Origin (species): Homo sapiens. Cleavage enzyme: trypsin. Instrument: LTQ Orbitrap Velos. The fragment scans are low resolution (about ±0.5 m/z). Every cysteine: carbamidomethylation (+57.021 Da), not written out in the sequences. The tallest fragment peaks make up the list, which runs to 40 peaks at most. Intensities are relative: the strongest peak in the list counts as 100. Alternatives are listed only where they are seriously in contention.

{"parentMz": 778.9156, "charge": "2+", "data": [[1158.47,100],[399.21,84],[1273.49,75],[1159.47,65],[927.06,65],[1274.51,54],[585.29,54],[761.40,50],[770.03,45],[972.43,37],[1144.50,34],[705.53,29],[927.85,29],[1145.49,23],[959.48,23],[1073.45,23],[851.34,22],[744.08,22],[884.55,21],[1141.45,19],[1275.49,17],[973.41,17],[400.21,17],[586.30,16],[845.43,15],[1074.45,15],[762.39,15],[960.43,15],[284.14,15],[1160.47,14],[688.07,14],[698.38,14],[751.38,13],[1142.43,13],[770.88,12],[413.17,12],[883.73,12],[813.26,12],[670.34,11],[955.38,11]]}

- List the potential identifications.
  FK[Label:13C(6)15N(2)]EANNFLWPFK[Label:13C(6)15N(2)]
Posterior probability: 99%

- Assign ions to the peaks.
  y3 +PFK[Label:13C(6)15N(2)] at 399.21; y4 +W at 585.29; y5 +L at 698.38; y6 +F at 845.43; y7 +N at 959.48; y8 +N at 1073.45; y9 +A at 1144.50; y10 +E at 1273.49; y11 2+ +K[Label:13C(6)15N(2)] at 705.53; b2 +FK[Label:13C(6)15N(2)] at 284.14; b3 +E at 413.17; b8 at 972.43; b9 +W at 1158.47; b8-NH3 at 955.38; b9-NH3 at 1141.45; parent-H2O 2+ at 770.03; y3 isotope at 400.21; y4 isotope at 586.30; y7 isotope at 960.43; b8 isotope at 973.41; y8 isotope at 1074.45; b9-NH3 isotope at 1142.43; y9 isotope at 1145.49; b9 isotope at 1159.47; y10 isotope at 1274.51

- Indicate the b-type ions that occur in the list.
  b2, b3, b8 and b9.

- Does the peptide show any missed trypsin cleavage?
  There are none.

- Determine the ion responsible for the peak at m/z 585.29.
  The peak at m/z 585.29 belongs to y4, i.e. the last 4 residues (WPFK), charge 1+.

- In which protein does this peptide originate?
  Large ribosomal subunit protein uL30 (RPL7, P18124), residues 201 to 212.